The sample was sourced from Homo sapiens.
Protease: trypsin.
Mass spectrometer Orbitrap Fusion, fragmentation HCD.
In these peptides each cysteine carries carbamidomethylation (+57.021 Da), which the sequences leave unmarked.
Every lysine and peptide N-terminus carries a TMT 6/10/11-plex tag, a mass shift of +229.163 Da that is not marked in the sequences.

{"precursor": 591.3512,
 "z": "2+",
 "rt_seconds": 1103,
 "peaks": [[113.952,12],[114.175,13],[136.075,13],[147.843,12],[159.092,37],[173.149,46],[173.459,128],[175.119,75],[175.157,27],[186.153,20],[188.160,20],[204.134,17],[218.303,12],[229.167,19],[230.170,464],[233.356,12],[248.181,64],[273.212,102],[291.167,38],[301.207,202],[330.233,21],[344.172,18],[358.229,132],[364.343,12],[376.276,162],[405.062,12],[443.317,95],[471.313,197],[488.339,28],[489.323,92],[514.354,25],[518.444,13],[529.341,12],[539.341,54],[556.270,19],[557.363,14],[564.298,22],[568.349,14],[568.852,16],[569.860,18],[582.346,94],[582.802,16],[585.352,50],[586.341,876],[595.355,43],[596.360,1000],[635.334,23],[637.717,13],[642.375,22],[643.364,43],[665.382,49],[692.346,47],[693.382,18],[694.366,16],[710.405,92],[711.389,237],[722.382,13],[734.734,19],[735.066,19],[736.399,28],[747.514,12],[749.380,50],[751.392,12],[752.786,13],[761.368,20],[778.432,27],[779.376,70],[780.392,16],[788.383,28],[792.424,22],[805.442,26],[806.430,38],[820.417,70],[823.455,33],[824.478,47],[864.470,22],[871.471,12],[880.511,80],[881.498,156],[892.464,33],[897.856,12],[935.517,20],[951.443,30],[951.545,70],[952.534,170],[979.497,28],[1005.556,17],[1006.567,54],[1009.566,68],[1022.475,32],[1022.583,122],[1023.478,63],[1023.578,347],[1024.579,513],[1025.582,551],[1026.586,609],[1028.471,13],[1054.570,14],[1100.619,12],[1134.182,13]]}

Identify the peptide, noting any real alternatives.
AGLN[Deamidated]GYK
Confidence: confident, 99%
Lower-ranked matches: none close

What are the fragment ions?
136.08 Imm-Y, 230.17 tag ion, 273.21 a1, 301.21 b1, 330.23 a2, 358.23 b2, 376.28 y1, 443.32 a3, 471.31 b3, 539.34 y2, 582.35 p-H2O²⁺, 586.34 b4, 596.36 y3, 643.36 b5, 693.38 y4-H2O, 694.37 y4-NH3, 711.39 y4, 778.43 a6, 806.43 b6, 824.48 y5, 864.47 y6-NH3, 881.50 y6

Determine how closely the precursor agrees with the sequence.
Expected m/z 591.3502; deviation +1.8 ppm.